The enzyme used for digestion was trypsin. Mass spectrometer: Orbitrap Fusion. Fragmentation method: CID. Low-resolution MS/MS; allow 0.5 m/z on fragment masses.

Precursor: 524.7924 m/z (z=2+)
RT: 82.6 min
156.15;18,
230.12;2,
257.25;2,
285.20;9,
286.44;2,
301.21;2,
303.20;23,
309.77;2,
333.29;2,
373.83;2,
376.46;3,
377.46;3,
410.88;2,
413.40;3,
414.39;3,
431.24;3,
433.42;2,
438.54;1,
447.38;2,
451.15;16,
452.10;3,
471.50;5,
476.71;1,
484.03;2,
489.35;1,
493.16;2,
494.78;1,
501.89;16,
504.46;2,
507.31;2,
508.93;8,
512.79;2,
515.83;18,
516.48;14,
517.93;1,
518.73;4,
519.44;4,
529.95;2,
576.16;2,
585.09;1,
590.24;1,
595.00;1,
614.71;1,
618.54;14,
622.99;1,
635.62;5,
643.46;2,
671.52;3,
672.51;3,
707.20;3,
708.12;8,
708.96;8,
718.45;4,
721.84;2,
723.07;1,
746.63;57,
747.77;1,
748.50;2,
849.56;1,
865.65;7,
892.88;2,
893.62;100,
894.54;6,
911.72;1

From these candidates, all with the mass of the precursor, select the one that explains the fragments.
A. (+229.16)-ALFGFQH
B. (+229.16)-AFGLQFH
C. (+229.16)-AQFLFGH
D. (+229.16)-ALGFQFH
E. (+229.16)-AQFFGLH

(D)

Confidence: high, 99%
Annotated peaks: 156.15: y1; 285.20: y2-18; 301.21: b1; 303.20: y2; 413.40: y3-18; 431.24: y3; 471.50: b3; 515.83: precursor-18(2+); 618.54: b4; 746.63: b5; 747.77: b5 iso1; 865.65: a6; 893.62: b6; 894.54: b6 iso1